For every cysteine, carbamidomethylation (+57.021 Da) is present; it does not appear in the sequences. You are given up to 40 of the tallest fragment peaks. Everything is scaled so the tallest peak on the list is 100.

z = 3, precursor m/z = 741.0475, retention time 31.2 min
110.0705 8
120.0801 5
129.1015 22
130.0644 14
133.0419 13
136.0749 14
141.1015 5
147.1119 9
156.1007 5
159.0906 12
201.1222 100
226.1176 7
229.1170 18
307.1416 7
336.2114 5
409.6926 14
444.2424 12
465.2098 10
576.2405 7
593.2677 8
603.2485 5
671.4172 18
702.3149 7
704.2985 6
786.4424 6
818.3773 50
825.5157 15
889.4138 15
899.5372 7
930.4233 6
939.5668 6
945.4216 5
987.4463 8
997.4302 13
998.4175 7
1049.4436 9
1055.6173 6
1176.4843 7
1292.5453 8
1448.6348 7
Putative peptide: TDKYENLCAAGVIDPAKVTR
Estimated probability: 60%
Precursor neutral mass: 2220.121 Da
Fragment ions:
110.0705 8 unassigned
120.0801 5 unassigned
129.1015 22 unassigned
130.0644 14 unassigned
133.0419 13 imm. C(cam)
136.0749 14 imm. Y
141.1015 5 unassigned
147.1119 9 unassigned
156.1007 5 unassigned
159.0906 12 unassigned
201.1222 100 unassigned
226.1176 7 unassigned
229.1170 18 unassigned
307.1416 7 unassigned
336.2114 5 y6++
409.6926 14 unassigned
444.2424 12 unassigned
465.2098 10 unassigned
576.2405 7 unassigned
593.2677 8 unassigned
603.2485 5 unassigned
671.4172 18 y6
702.3149 7 unassigned
704.2985 6 unassigned
786.4424 6 y7
818.3773 50 unassigned
825.5157 15 unassigned
889.4138 15 unassigned
899.5372 7 y8
930.4233 6 unassigned
939.5668 6 unassigned
945.4216 5 unassigned
987.4463 8 unassigned
997.4302 13 unassigned
998.4175 7 unassigned
1049.4436 9 unassigned
1055.6173 6 y10
1176.4843 7 unassigned
1292.5453 8 unassigned
1448.6348 7 unassigned
Looks chimeric with: DISGYTHGVGWCAPQQGTCK, charge 3, m/z 741.33; its peaks: 147.1119 [y1], 229.1170 [b2], 307.1416 [y2], 465.2098 [y4], 593.2677 [y5], 818.3773 [y7], 889.4138 [y8], 930.4233 [b9], 987.4463 [b10], 1049.4436 [y9], 1292.5453 [y11], 1448.6348 [y13]

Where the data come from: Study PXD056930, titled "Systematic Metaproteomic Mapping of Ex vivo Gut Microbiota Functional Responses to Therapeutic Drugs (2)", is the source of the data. The proteins had been digested by trypsin. Fragment spectra were generated by HCD and measured on Orbitrap Exploris 480.